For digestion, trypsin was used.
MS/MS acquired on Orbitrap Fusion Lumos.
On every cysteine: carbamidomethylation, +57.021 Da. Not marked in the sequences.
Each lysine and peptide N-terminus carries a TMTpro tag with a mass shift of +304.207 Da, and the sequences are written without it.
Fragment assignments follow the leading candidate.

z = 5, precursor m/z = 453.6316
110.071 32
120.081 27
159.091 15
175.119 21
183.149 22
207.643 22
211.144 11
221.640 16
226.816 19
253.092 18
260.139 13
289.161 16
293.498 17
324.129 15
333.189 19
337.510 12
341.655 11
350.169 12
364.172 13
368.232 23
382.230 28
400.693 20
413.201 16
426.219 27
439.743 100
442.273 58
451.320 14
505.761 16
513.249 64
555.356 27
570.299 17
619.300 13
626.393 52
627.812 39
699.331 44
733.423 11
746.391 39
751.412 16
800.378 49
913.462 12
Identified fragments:
175.119 y(1)+
289.161 y(2)+
426.219 y(3)+
513.249 y(4)+
699.331 y(5)+
350.169 y(5)++
800.378 y(6)+
400.693 y(6)++
913.462 y(7)+
505.761 y(8)++
337.510 y(8)+++
442.273 b(1)+
221.640 b(1)++
555.356 b(2)+
626.393 b(3)+
382.230 b(4)++
439.743 b(5)++
293.498 b(5)+++
570.299 b(7)++
627.812 b(8)++
341.655 y(5)-NH3++
619.300 b(8)-NH3++
183.149 int(PL-CO)
211.144 int(PL)
253.092 int(HD)
324.129 int(AHD)
110.071 imm H
120.081 imm F
159.091 imm W
Candidate peptides:
* HIAHDFNDPLTWSHNR (99%)
Mods: only the fixed ones; Elemental formula: C95[13C]7H147N29[15N]2O28; Bonds covered: 14 of 15; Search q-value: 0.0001; Precursor neutral mass: 2263.122 Da; Stretches of unproven order: F6-N7